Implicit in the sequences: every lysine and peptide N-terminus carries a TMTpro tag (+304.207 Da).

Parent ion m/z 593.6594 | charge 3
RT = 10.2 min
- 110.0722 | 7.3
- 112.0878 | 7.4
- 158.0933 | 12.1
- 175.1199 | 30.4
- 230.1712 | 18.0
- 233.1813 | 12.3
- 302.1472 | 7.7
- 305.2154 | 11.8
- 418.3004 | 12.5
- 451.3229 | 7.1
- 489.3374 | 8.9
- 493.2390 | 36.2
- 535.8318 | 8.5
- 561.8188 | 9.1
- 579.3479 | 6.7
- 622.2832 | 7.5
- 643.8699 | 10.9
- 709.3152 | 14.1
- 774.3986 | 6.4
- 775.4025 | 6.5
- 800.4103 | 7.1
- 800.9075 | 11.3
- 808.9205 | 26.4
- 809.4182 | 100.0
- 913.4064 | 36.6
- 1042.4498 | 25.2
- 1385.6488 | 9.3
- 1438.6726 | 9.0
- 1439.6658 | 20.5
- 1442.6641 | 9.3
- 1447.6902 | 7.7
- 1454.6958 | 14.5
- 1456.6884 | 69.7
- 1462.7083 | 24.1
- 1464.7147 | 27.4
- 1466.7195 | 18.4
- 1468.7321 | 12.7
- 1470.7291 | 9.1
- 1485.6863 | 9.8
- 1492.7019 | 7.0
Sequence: KEGFSESSGSR
Confidence: very high
Alternative assignments: none
PTMs: only the fixed ones
Share of listed intensity explained: 31%
Cleavages seen: 6 of 10
Residues the ladder does not order: G3-F4, S7-S10
Fragment annotation:
- immonium R-NH3, 112.0878
- y(1)-NH3, 158.0933
- y(1), 175.1199
- y(3)-NH3, 302.1472
- intact tag, 305.2154
- y(5), 493.2390
- b(4)²⁺, 535.8318
- b(5)²⁺, 579.3479
- y(6), 622.2832
- b(6)²⁺, 643.8699
- y(7), 709.3152
- y(9), 913.4064
- y(10), 1042.4498

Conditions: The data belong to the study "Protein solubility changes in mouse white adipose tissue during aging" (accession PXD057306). The specimen is from Mus musculus. Conditions of this sample: run type: fraction series; material: white adipose tissue; fraction: basic pH reverse phase fraction 26. The sample was digested using trypsin. The peptide ions were fragmented by HCD; the mass spectrometer was Q Exactive HF.